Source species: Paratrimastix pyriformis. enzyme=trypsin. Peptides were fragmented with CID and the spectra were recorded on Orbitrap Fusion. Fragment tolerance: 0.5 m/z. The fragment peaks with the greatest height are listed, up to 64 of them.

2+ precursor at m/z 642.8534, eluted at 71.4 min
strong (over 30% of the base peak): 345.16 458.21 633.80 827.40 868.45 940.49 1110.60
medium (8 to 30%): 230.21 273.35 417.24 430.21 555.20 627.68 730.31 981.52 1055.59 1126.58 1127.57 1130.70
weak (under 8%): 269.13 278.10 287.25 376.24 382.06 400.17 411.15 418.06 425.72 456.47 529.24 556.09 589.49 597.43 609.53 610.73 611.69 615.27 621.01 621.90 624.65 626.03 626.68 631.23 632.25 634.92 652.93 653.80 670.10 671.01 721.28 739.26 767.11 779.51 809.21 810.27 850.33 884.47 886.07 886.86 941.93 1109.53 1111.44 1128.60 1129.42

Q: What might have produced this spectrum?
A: (tmt)-DLPPSELER - confident

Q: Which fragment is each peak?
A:
417.24 y3
730.31 y6
827.40 y7
940.49 y8
345.16 b1
458.21 b2
555.20 b3
868.45 b6
981.52 b7
1110.60 b8
400.17 y3-NH3
529.24 y4-NH3
615.27 y5-H2O
850.33 b6-H2O
430.21 a2
633.80 p-H2O^2+
418.06 y3 isotope
556.09 b3 isotope
1111.44 b8 isotope

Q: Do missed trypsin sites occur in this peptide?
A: None were missed.

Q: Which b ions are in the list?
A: b1, b2, b3, b6, b7 and b8.